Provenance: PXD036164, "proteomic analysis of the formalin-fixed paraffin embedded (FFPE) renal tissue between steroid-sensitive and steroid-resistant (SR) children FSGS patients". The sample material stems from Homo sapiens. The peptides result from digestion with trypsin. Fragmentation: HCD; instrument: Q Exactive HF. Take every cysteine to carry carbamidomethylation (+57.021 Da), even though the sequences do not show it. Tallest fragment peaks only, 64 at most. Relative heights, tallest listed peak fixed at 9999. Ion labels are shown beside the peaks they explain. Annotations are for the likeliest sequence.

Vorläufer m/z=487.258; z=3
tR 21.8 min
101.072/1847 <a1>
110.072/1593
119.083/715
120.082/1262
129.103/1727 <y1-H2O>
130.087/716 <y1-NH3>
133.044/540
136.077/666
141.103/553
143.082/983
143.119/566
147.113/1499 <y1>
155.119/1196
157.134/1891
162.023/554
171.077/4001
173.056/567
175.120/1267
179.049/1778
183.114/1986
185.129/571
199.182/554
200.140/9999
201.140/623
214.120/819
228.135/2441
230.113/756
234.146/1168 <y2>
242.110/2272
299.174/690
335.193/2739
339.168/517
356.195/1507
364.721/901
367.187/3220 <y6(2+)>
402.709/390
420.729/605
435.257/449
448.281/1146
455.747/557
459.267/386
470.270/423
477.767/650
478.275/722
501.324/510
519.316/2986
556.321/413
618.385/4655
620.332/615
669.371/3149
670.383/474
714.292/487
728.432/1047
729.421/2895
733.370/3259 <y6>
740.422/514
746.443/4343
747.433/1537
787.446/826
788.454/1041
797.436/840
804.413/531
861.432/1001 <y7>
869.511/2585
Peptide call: QQQTLQLQEESK (50%)
Neutral mass: 1458.752 Da
Apparently also in the isolation window: NLQVALTSK/2 at m/z 487.29, with 228.135: b2 | 335.193: y3 | 356.195: b3 | 519.316: y5 | 618.385: y6 | 746.443: y7